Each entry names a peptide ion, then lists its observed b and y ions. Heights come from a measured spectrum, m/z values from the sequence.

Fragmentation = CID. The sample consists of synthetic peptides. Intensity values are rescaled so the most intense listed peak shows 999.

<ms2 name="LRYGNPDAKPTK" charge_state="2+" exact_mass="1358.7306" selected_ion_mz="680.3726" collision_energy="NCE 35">
<ions>
<Peak mz="248.160" intensity="31" label="y2"/>
<Peak mz="270.192" intensity="22" label="b2"/>
<Peak mz="330.190" intensity="2" label="y6^2"/>
<Peak mz="345.213" intensity="463" label="y3"/>
<Peak mz="351.190" intensity="3" label="b6^2"/>
<Peak mz="408.704" intensity="6" label="b7^2"/>
<Peak mz="433.256" intensity="7" label="b3"/>
<Peak mz="435.738" intensity="5" label="y8^2"/>
<Peak mz="444.222" intensity="9" label="b8^2"/>
<Peak mz="464.248" intensity="3" label="y9^2"/>
<Peak mz="473.308" intensity="45" label="y4"/>
<Peak mz="490.277" intensity="15" label="b4"/>
<Peak mz="508.270" intensity="25" label="b9^2"/>
<Peak mz="544.345" intensity="463" label="y5"/>
<Peak mz="556.796" intensity="79" label="b10^2"/>
<Peak mz="604.320" intensity="140" label="b5"/>
<Peak mz="607.320" intensity="99" label="b11^2"/>
<Peak mz="623.831" intensity="15" label="y11^2"/>
<Peak mz="659.372" intensity="17" label="y6"/>
<Peak mz="701.373" intensity="12" label="b6"/>
<Peak mz="756.425" intensity="47" label="y7"/>
<Peak mz="816.400" intensity="956" label="b7"/>
<Peak mz="870.468" intensity="15" label="y8"/>
<Peak mz="887.437" intensity="186" label="b8"/>
<Peak mz="927.489" intensity="14" label="y9"/>
<Peak mz="1015.532" intensity="999" label="b9"/>
<Peak mz="1090.553" intensity="54" label="y10"/>
<Peak mz="1112.585" intensity="4" label="b10"/>
<Peak mz="1213.632" intensity="8" label="b11"/>
<Peak mz="1246.654" intensity="1" label="y11"/>
</ions>
</ms2>

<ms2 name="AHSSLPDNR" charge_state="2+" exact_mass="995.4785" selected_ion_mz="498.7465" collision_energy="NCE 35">
<ions>
<Peak mz="175.119" intensity="125" label="y1"/>
<Peak mz="192.087" intensity="152" label="b4^2"/>
<Peak mz="209.103" intensity="528" label="b2"/>
<Peak mz="251.124" intensity="24" label="y4^2"/>
<Peak mz="289.162" intensity="906" label="y2"/>
<Peak mz="296.135" intensity="199" label="b3"/>
<Peak mz="297.156" intensity="28" label="b6^2"/>
<Peak mz="307.666" intensity="5" label="y5^2"/>
<Peak mz="351.182" intensity="9" label="y6^2"/>
<Peak mz="383.167" intensity="154" label="b4"/>
<Peak mz="394.698" intensity="94" label="y7^2"/>
<Peak mz="404.189" intensity="49" label="y3"/>
<Peak mz="463.228" intensity="259" label="y8^2"/>
<Peak mz="501.242" intensity="11" label="y4"/>
<Peak mz="593.304" intensity="42" label="b6"/>
<Peak mz="614.326" intensity="120" label="y5"/>
<Peak mz="701.358" intensity="366" label="y6"/>
<Peak mz="708.331" intensity="430" label="b7"/>
<Peak mz="788.390" intensity="999" label="y7"/>
<Peak mz="822.374" intensity="74" label="b8"/>
</ions>
</ms2>

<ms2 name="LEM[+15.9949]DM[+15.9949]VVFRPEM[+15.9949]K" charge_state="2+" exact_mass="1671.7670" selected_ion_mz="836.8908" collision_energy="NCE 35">
<ions>
<Peak mz="243.134" intensity="38" label="b2"/>
<Peak mz="294.148" intensity="377" label="y2"/>
<Peak mz="390.169" intensity="148" label="b3"/>
<Peak mz="412.210" intensity="75" label="y6^2"/>
<Peak mz="423.191" intensity="53" label="y3"/>
<Peak mz="505.196" intensity="428" label="b4"/>
<Peak mz="511.279" intensity="10" label="y8^2"/>
<Peak mz="520.244" intensity="486" label="y4"/>
<Peak mz="577.273" intensity="286" label="b9^2"/>
<Peak mz="584.796" intensity="395" label="y9^2"/>
<Peak mz="642.310" intensity="140" label="y10^2"/>
<Peak mz="652.232" intensity="369" label="b5"/>
<Peak mz="676.345" intensity="976" label="y5"/>
<Peak mz="690.320" intensity="999" label="b11^2"/>
<Peak mz="715.827" intensity="807" label="y11^2"/>
<Peak mz="751.300" intensity="379" label="b6"/>
<Peak mz="763.838" intensity="613" label="b12^2"/>
<Peak mz="780.349" intensity="599" label="y12^2"/>
<Peak mz="823.413" intensity="736" label="y6"/>
<Peak mz="850.369" intensity="154" label="b7"/>
<Peak mz="922.482" intensity="605" label="y7"/>
<Peak mz="997.437" intensity="218" label="b8"/>
<Peak mz="1021.550" intensity="269" label="y8"/>
<Peak mz="1153.538" intensity="879" label="b9"/>
<Peak mz="1168.585" intensity="447" label="y9"/>
<Peak mz="1250.591" intensity="44" label="b10"/>
<Peak mz="1283.612" intensity="189" label="y10"/>
<Peak mz="1379.633" intensity="412" label="b11"/>
<Peak mz="1526.669" intensity="47" label="b12"/>
</ions>
</ms2>

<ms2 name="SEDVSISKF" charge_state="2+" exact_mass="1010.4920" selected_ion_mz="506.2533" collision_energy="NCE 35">
<ions>
<Peak mz="166.086" intensity="792" label="y1"/>
<Peak mz="217.082" intensity="363" label="b2"/>
<Peak mz="291.168" intensity="22" label="y5^2"/>
<Peak mz="294.181" intensity="158" label="y2"/>
<Peak mz="332.109" intensity="302" label="b3"/>
<Peak mz="381.213" intensity="355" label="y3"/>
<Peak mz="398.216" intensity="59" label="y7^2"/>
<Peak mz="423.714" intensity="999" label="b8^2"/>
<Peak mz="431.177" intensity="566" label="b4"/>
<Peak mz="494.297" intensity="317" label="y4"/>
<Peak mz="518.209" intensity="96" label="b5"/>
<Peak mz="581.329" intensity="893" label="y5"/>
<Peak mz="631.293" intensity="239" label="b6"/>
<Peak mz="680.398" intensity="193" label="y6"/>
<Peak mz="718.325" intensity="246" label="b7"/>
<Peak mz="795.425" intensity="792" label="y7"/>
<Peak mz="846.420" intensity="975" label="b8"/>
<Peak mz="924.467" intensity="4" label="y8"/>
</ions>
</ms2>

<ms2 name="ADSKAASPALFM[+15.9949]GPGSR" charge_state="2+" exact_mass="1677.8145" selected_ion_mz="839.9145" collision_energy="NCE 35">
<ions>
<Peak mz="262.151" intensity="1" label="y2"/>
<Peak mz="274.103" intensity="5" label="b3"/>
<Peak mz="319.172" intensity="1" label="y3"/>
<Peak mz="400.201" intensity="3" label="b9^2"/>
<Peak mz="402.198" intensity="15" label="b4"/>
<Peak mz="416.225" intensity="22" label="y4"/>
<Peak mz="440.721" intensity="1" label="y8^2"/>
<Peak mz="473.235" intensity="124" label="b5"/>
<Peak mz="473.247" intensity="124" label="y5"/>
<Peak mz="476.239" intensity="1" label="y9^2"/>
<Peak mz="524.766" intensity="12" label="y10^2"/>
<Peak mz="530.277" intensity="1" label="b11^2"/>
<Peak mz="544.273" intensity="97" label="b6"/>
<Peak mz="568.282" intensity="11" label="y11^2"/>
<Peak mz="620.282" intensity="49" label="y6"/>
<Peak mz="631.305" intensity="203" label="b7"/>
<Peak mz="632.306" intensity="53" label="b13^2"/>
<Peak mz="639.319" intensity="8" label="y13^2"/>
<Peak mz="703.366" intensity="74" label="y14^2"/>
<Peak mz="709.343" intensity="7" label="b15^2"/>
<Peak mz="728.357" intensity="12" label="b8"/>
<Peak mz="746.882" intensity="999" label="y15^2"/>
<Peak mz="752.859" intensity="4" label="b16^2"/>
<Peak mz="767.350" intensity="111" label="y7"/>
<Peak mz="799.394" intensity="79" label="b9"/>
<Peak mz="804.396" intensity="18" label="y16^2"/>
<Peak mz="880.435" intensity="48" label="y8"/>
<Peak mz="912.479" intensity="61" label="b10"/>
<Peak mz="951.472" intensity="30" label="y9"/>
<Peak mz="1048.524" intensity="688" label="y10"/>
<Peak mz="1059.547" intensity="32" label="b11"/>
<Peak mz="1135.556" intensity="342" label="y11"/>
<Peak mz="1206.582" intensity="257" label="b12"/>
<Peak mz="1206.594" intensity="257" label="y12"/>
<Peak mz="1263.604" intensity="12" label="b13"/>
<Peak mz="1277.631" intensity="184" label="y13"/>
<Peak mz="1360.657" intensity="1" label="b14"/>
<Peak mz="1405.726" intensity="1" label="y14"/>
<Peak mz="1417.678" intensity="3" label="b15"/>
<Peak mz="1492.758" intensity="1" label="y15"/>
<Peak mz="1504.710" intensity="9" label="b16"/>
</ions>
</ms2>

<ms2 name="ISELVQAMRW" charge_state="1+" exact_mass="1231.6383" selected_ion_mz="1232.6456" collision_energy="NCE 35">
<ions>
<Peak mz="361.198" intensity="4" label="y2"/>
<Peak mz="443.250" intensity="28" label="b4"/>
<Peak mz="492.239" intensity="28" label="y3"/>
<Peak mz="542.318" intensity="38" label="b5"/>
<Peak mz="563.276" intensity="68" label="y4"/>
<Peak mz="670.377" intensity="50" label="b6"/>
<Peak mz="691.334" intensity="45" label="y5"/>
<Peak mz="741.414" intensity="148" label="b7"/>
<Peak mz="790.403" intensity="66" label="y6"/>
<Peak mz="872.455" intensity="49" label="b8"/>
<Peak mz="903.487" intensity="999" label="y7"/>
<Peak mz="1028.556" intensity="667" label="b9"/>
<Peak mz="1032.530" intensity="67" label="y8"/>
<Peak mz="1119.562" intensity="44" label="y9"/>
</ions>
</ms2>

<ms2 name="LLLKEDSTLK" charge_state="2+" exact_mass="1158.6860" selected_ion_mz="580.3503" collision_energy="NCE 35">
<ions>
<Peak mz="227.175" intensity="265" label="b2"/>
<Peak mz="260.197" intensity="36" label="y2"/>
<Peak mz="282.155" intensity="1" label="y5^2"/>
<Peak mz="299.202" intensity="1" label="b5^2"/>
<Peak mz="340.259" intensity="55" label="b3"/>
<Peak mz="361.245" intensity="18" label="y3"/>
<Peak mz="400.232" intensity="6" label="b7^2"/>
<Peak mz="410.724" intensity="106" label="y7^2"/>
<Peak mz="448.277" intensity="369" label="y4"/>
<Peak mz="450.755" intensity="9" label="b8^2"/>
<Peak mz="467.266" intensity="999" label="y8^2"/>
<Peak mz="507.298" intensity="3" label="b9^2"/>
<Peak mz="523.808" intensity="382" label="y9^2"/>
<Peak mz="563.304" intensity="191" label="y5"/>
<Peak mz="597.397" intensity="57" label="b5"/>
<Peak mz="692.346" intensity="691" label="y6"/>
<Peak mz="712.424" intensity="344" label="b6"/>
<Peak mz="799.456" intensity="17" label="b7"/>
<Peak mz="820.441" intensity="611" label="y7"/>
<Peak mz="900.504" intensity="89" label="b8"/>
<Peak mz="933.525" intensity="733" label="y8"/>
<Peak mz="1013.588" intensity="167" label="b9"/>
<Peak mz="1046.609" intensity="20" label="y9"/>
</ions>
</ms2>

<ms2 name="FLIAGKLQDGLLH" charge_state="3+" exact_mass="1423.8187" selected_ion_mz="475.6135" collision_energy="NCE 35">
<ions>
<Peak mz="156.077" intensity="4" label="y1"/>
<Peak mz="220.137" intensity="1" label="y4^2"/>
<Peak mz="261.160" intensity="127" label="b2"/>
<Peak mz="269.161" intensity="1" label="y2"/>
<Peak mz="277.650" intensity="1" label="y5^2"/>
<Peak mz="341.680" intensity="1" label="y6^2"/>
<Peak mz="372.244" intensity="1" label="b7^2"/>
<Peak mz="374.244" intensity="36" label="b3"/>
<Peak mz="382.245" intensity="1" label="y3"/>
<Peak mz="398.222" intensity="1" label="y7^2"/>
<Peak mz="436.274" intensity="3" label="b8^2"/>
<Peak mz="439.266" intensity="9" label="y4"/>
<Peak mz="445.281" intensity="20" label="b4"/>
<Peak mz="462.269" intensity="2" label="y8^2"/>
<Peak mz="490.780" intensity="86" label="y9^2"/>
<Peak mz="493.787" intensity="3" label="b9^2"/>
<Peak mz="502.302" intensity="1" label="b5"/>
<Peak mz="522.298" intensity="1" label="b10^2"/>
<Peak mz="526.298" intensity="168" label="y10^2"/>
<Peak mz="554.293" intensity="5" label="y5"/>
<Peak mz="578.840" intensity="1" label="b11^2"/>
<Peak mz="582.840" intensity="999" label="y11^2"/>
<Peak mz="630.397" intensity="1" label="b6"/>
<Peak mz="635.382" intensity="2" label="b12^2"/>
<Peak mz="639.382" intensity="12" label="y12^2"/>
<Peak mz="682.352" intensity="1" label="y6"/>
<Peak mz="743.481" intensity="1" label="b7"/>
<Peak mz="795.436" intensity="3" label="y7"/>
<Peak mz="871.540" intensity="1" label="b8"/>
<Peak mz="980.552" intensity="1" label="y9"/>
<Peak mz="1051.589" intensity="1" label="y10"/>
<Peak mz="1156.672" intensity="1" label="b11"/>
</ions>
</ms2>

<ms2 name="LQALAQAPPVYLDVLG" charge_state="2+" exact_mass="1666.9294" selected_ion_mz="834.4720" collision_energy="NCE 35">
<ions>
<Peak mz="242.150" intensity="2" label="b2"/>
<Peak mz="288.192" intensity="2" label="y3"/>
<Peak mz="313.187" intensity="18" label="b3"/>
<Peak mz="403.219" intensity="11" label="y4"/>
<Peak mz="426.271" intensity="32" label="b4"/>
<Peak mz="497.308" intensity="52" label="b5"/>
<Peak mz="516.303" intensity="21" label="y5"/>
<Peak mz="625.367" intensity="155" label="b6"/>
<Peak mz="679.366" intensity="266" label="y6"/>
<Peak mz="696.404" intensity="702" label="b7"/>
<Peak mz="778.435" intensity="7" label="y7"/>
<Peak mz="793.457" intensity="29" label="b8"/>
<Peak mz="875.487" intensity="21" label="y8"/>
<Peak mz="890.509" intensity="7" label="b9"/>
<Peak mz="972.540" intensity="999" label="y9"/>
<Peak mz="989.578" intensity="354" label="b10"/>
<Peak mz="1043.577" intensity="195" label="y10"/>
<Peak mz="1152.641" intensity="71" label="b11"/>
<Peak mz="1171.636" intensity="56" label="y11"/>
<Peak mz="1242.673" intensity="70" label="y12"/>
<Peak mz="1265.725" intensity="68" label="b12"/>
<Peak mz="1355.757" intensity="15" label="y13"/>
<Peak mz="1380.752" intensity="82" label="b13"/>
<Peak mz="1426.794" intensity="2" label="y14"/>
<Peak mz="1479.821" intensity="50" label="b14"/>
</ions>
</ms2>

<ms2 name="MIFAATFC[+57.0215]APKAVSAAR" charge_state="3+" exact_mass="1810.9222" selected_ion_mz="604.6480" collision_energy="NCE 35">
<ions>
<Peak mz="175.119" intensity="2" label="y1"/>
<Peak mz="245.132" intensity="124" label="b2"/>
<Peak mz="246.156" intensity="12" label="y2"/>
<Peak mz="252.150" intensity="6" label="y5^2"/>
<Peak mz="317.193" intensity="7" label="y3"/>
<Peak mz="351.716" intensity="6" label="y7^2"/>
<Peak mz="392.200" intensity="63" label="b3"/>
<Peak mz="400.243" intensity="13" label="y8^2"/>
<Peak mz="404.225" intensity="16" label="y4"/>
<Peak mz="435.761" intensity="50" label="y9^2"/>
<Peak mz="463.237" intensity="67" label="b4"/>
<Peak mz="503.294" intensity="33" label="y5"/>
<Peak mz="534.274" intensity="82" label="b5"/>
<Peak mz="574.331" intensity="50" label="y6"/>
<Peak mz="589.311" intensity="227" label="y11^2"/>
<Peak mz="619.807" intensity="18" label="b11^2"/>
<Peak mz="635.322" intensity="40" label="b6"/>
<Peak mz="639.835" intensity="268" label="y12^2"/>
<Peak mz="655.325" intensity="20" label="b12^2"/>
<Peak mz="675.353" intensity="254" label="y13^2"/>
<Peak mz="702.426" intensity="54" label="y7"/>
<Peak mz="704.859" intensity="40" label="b13^2"/>
<Peak mz="710.872" intensity="219" label="y14^2"/>
<Peak mz="748.375" intensity="20" label="b14^2"/>
<Peak mz="782.391" intensity="45" label="b7"/>
<Peak mz="783.894" intensity="68" label="b15^2"/>
<Peak mz="784.406" intensity="999" label="y15^2"/>
<Peak mz="799.478" intensity="52" label="y8"/>
<Peak mz="819.413" intensity="23" label="b16^2"/>
<Peak mz="840.948" intensity="62" label="y16^2"/>
<Peak mz="870.516" intensity="8" label="y9"/>
<Peak mz="942.421" intensity="16" label="b8"/>
<Peak mz="1013.458" intensity="9" label="b9"/>
<Peak mz="1030.546" intensity="4" label="y10"/>
<Peak mz="1110.511" intensity="10" label="b10"/>
<Peak mz="1309.643" intensity="1" label="b12"/>
<Peak mz="1408.712" intensity="1" label="b13"/>
</ions>
</ms2>

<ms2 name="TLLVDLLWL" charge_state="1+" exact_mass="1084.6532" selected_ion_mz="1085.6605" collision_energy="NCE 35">
<ions>
<Peak mz="318.181" intensity="2" label="y2"/>
<Peak mz="328.223" intensity="10" label="b3"/>
<Peak mz="427.292" intensity="4" label="b4"/>
<Peak mz="431.265" intensity="10" label="y3"/>
<Peak mz="542.318" intensity="28" label="b5"/>
<Peak mz="544.349" intensity="18" label="y4"/>
<Peak mz="655.403" intensity="80" label="b6"/>
<Peak mz="659.376" intensity="2" label="y5"/>
<Peak mz="758.445" intensity="7" label="y6"/>
<Peak mz="768.487" intensity="174" label="b7"/>
<Peak mz="871.529" intensity="15" label="y7"/>
<Peak mz="954.566" intensity="999" label="b8"/>
<Peak mz="984.613" intensity="11" label="y8"/>
</ions>
</ms2>

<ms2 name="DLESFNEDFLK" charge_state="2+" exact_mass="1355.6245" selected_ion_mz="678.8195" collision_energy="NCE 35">
<ions>
<Peak mz="229.118" intensity="165" label="b2"/>
<Peak mz="260.197" intensity="48" label="y2"/>
<Peak mz="326.171" intensity="1" label="y5^2"/>
<Peak mz="358.161" intensity="206" label="b3"/>
<Peak mz="383.193" intensity="1" label="y6^2"/>
<Peak mz="407.265" intensity="62" label="y3"/>
<Peak mz="445.193" intensity="118" label="b4"/>
<Peak mz="456.727" intensity="13" label="y7^2"/>
<Peak mz="500.243" intensity="4" label="y8^2"/>
<Peak mz="522.292" intensity="161" label="y4"/>
<Peak mz="564.764" intensity="369" label="y9^2"/>
<Peak mz="592.261" intensity="67" label="b5"/>
<Peak mz="621.306" intensity="31" label="y10^2"/>
<Peak mz="651.335" intensity="113" label="y5"/>
<Peak mz="706.304" intensity="31" label="b6"/>
<Peak mz="765.378" intensity="451" label="y6"/>
<Peak mz="835.347" intensity="63" label="b7"/>
<Peak mz="912.446" intensity="307" label="y7"/>
<Peak mz="950.374" intensity="44" label="b8"/>
<Peak mz="999.478" intensity="999" label="y8"/>
<Peak mz="1097.442" intensity="55" label="b9"/>
<Peak mz="1128.521" intensity="385" label="y9"/>
<Peak mz="1210.526" intensity="115" label="b10"/>
</ions>
</ms2>

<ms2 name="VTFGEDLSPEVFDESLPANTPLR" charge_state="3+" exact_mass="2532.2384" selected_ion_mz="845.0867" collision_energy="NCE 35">
<ions>
<Peak mz="288.203" intensity="7" label="y2"/>
<Peak mz="336.195" intensity="6" label="y6^2"/>
<Peak mz="348.192" intensity="3" label="b3"/>
<Peak mz="384.722" intensity="146" label="y7^2"/>
<Peak mz="385.256" intensity="146" label="y3"/>
<Peak mz="405.213" intensity="9" label="b4"/>
<Peak mz="441.264" intensity="19" label="y8^2"/>
<Peak mz="486.303" intensity="54" label="y4"/>
<Peak mz="534.256" intensity="27" label="b5"/>
<Peak mz="549.301" intensity="11" label="y10^2"/>
<Peak mz="600.346" intensity="27" label="y5"/>
<Peak mz="649.283" intensity="59" label="b6"/>
<Peak mz="671.383" intensity="43" label="y6"/>
<Peak mz="680.349" intensity="47" label="y12^2"/>
<Peak mz="762.367" intensity="147" label="b7"/>
<Peak mz="768.436" intensity="999" label="y7"/>
<Peak mz="794.404" intensity="28" label="y14^2"/>
<Peak mz="849.399" intensity="56" label="b8"/>
<Peak mz="881.520" intensity="52" label="y8"/>
<Peak mz="886.447" intensity="70" label="y16^2"/>
<Peak mz="942.989" intensity="28" label="y17^2"/>
<Peak mz="946.452" intensity="11" label="b9"/>
<Peak mz="968.552" intensity="110" label="y9"/>
<Peak mz="1000.502" intensity="15" label="y18^2"/>
<Peak mz="1075.494" intensity="185" label="b10"/>
<Peak mz="1093.534" intensity="10" label="y20^2"/>
<Peak mz="1097.595" intensity="26" label="y10"/>
<Peak mz="1174.563" intensity="89" label="b11"/>
<Peak mz="1212.622" intensity="15" label="y11"/>
<Peak mz="1217.592" intensity="19" label="y22^2"/>
<Peak mz="1321.631" intensity="38" label="b12"/>
<Peak mz="1359.690" intensity="5" label="y12"/>
<Peak mz="1436.658" intensity="16" label="b13"/>
<Peak mz="1458.759" intensity="12" label="y13"/>
<Peak mz="1565.701" intensity="13" label="b14"/>
<Peak mz="1652.733" intensity="25" label="b15"/>
<Peak mz="1765.817" intensity="64" label="b16"/>
</ions>
</ms2>